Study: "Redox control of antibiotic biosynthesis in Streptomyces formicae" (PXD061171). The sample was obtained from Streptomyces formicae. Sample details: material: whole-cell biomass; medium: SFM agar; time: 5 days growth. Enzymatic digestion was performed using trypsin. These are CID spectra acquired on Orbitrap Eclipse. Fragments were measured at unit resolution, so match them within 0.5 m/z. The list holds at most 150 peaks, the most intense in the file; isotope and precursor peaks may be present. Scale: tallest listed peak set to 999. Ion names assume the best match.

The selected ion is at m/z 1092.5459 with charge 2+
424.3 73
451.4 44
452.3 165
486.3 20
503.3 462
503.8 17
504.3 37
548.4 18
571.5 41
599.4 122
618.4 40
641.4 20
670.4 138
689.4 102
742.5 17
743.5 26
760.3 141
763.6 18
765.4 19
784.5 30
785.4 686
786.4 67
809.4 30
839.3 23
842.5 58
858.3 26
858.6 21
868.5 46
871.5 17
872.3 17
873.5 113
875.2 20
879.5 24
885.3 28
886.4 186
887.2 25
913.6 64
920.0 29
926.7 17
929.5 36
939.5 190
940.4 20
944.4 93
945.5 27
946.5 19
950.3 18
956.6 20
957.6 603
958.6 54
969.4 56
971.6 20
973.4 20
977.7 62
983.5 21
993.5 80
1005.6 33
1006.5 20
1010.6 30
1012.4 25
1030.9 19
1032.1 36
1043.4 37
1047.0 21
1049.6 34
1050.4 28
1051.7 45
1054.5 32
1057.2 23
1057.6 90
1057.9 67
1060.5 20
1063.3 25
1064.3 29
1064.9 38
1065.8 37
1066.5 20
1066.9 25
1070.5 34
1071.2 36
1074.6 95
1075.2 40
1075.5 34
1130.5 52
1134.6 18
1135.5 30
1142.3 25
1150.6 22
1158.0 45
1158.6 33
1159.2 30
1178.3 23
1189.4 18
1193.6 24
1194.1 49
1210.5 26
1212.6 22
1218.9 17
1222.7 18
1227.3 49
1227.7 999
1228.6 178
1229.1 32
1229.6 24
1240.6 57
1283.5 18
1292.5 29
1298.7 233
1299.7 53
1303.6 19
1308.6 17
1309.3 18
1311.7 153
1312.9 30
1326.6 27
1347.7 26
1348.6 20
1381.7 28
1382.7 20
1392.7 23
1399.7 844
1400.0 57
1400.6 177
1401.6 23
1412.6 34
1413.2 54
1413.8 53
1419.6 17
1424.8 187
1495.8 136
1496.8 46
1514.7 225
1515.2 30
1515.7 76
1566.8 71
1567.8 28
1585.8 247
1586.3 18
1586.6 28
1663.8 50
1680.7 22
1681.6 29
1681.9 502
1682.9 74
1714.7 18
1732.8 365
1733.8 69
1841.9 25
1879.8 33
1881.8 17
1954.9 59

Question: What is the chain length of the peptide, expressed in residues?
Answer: The peptide has 17 residues.

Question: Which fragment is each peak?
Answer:
| m/z | ion |
|---|---|
| 503.3 | y4 |
| 618.4 | y5 +D |
| 689.4 | y6 +A |
| 760.3 | y7 +A |
| 873.5 | y8 +L |
| 944.4 | y9 +A |
| 1130.5 | y10 +W |
| 1227.7 | y11 +P |
| 1298.7 | y12 +A |
| 1399.7 | y13 +T |
| 1514.7 | y14 +D |
| 1585.8 | y15 +A |
| 1732.8 | y16 +F |
| 452.3 | b1 +[TMTpro]-F |
| 599.4 | b2 +F |
| 670.4 | b3 +A |
| 785.4 | b4 +D |
| 886.4 | b5 +T |
| 957.6 | b6 +A |
| 1054.5 | b7 +P |
| 1240.6 | b8 +W |
| 1311.7 | b9 +A |
| 1424.8 | b10 +L |
| 1495.8 | b11 +A |
| 1566.8 | b12 +A |
| 1681.9 | b13 +D |
| 1841.9 | b14 +C[Carbamidomethyl] |
| 1381.7 | y13-H2O |
| 868.5 | b5-H2O |
| 939.5 | b6-H2O |
| 1222.7 | b8-H2O |
| 1663.8 | b13-H2O |
| 424.3 | a1 |
| 571.5 | a2 |
| 929.5 | a6 |
| 786.4 | b4 isotope |
| 887.2 | b5 isotope |
| 940.4 | b6-H2O isotope |
| 945.5 | y9 isotope |
| 958.6 | b6 isotope |
| 1228.6 | y11 isotope |
| 1299.7 | y12 isotope |
| 1682.9 | b13 isotope |
| 1733.8 | y16 isotope |

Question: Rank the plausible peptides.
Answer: [TMTpro]-FFADTAPWALAADC[Carbamidomethyl]PAR
ID confidence: 0.99
Next best: -